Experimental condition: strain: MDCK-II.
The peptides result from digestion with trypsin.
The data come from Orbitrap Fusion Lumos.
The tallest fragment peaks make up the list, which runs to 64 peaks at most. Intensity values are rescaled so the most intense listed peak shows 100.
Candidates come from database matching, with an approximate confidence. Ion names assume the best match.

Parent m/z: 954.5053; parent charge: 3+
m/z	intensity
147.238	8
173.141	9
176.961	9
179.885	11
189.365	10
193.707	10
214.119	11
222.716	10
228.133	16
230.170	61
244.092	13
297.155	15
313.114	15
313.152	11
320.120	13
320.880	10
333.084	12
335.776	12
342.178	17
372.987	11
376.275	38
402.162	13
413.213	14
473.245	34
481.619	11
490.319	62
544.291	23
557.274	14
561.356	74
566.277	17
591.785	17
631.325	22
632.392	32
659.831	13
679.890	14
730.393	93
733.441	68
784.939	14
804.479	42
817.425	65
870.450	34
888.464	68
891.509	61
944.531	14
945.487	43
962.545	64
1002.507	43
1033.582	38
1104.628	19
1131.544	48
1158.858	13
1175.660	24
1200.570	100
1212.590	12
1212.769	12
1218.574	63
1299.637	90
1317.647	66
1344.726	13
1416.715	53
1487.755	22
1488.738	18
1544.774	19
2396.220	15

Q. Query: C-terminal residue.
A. Lysine (K).

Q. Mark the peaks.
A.
y1 +K(+229.16)	376.28
y2 +N	490.32
y3 +A	561.36
y4 +A	632.39
y5 +T	733.44
y6 +A	804.48
y7 +S	891.51
y8 +A	962.55
y9 +A	1033.58
y10 +A	1104.63
y11 +A	1175.66
b3 +(+229.16)-AQD	544.29
b4 +S	631.33
b5 +V	730.39
b6 +S	817.43
b7 +A	888.46
b8 +G	945.49
b9 +G	1002.51
b10 +E	1131.54
b11 +S	1218.57
b12 +V	1317.65
b13 +V	1416.72
b14 +A	1487.76
b15 +G	1544.77
y8-H2O	944.53
b7-H2O	870.45
b11-H2O	1200.57
b12-H2O	1299.64
internal AAA	214.12
internal VAG	228.13
internal QD	244.09
tag ion	230.17

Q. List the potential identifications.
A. {"(+229.16)-AQDSVSAGGESVVAGAAAAAASATAANK(+229.16)": "very high, 99%"}

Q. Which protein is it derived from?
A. Calpastatin (CAST, A0A8C0N720), residues 186 to 213.

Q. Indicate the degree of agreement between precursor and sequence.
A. +0.3 ppm, based on a calculated m/z of 954.5050.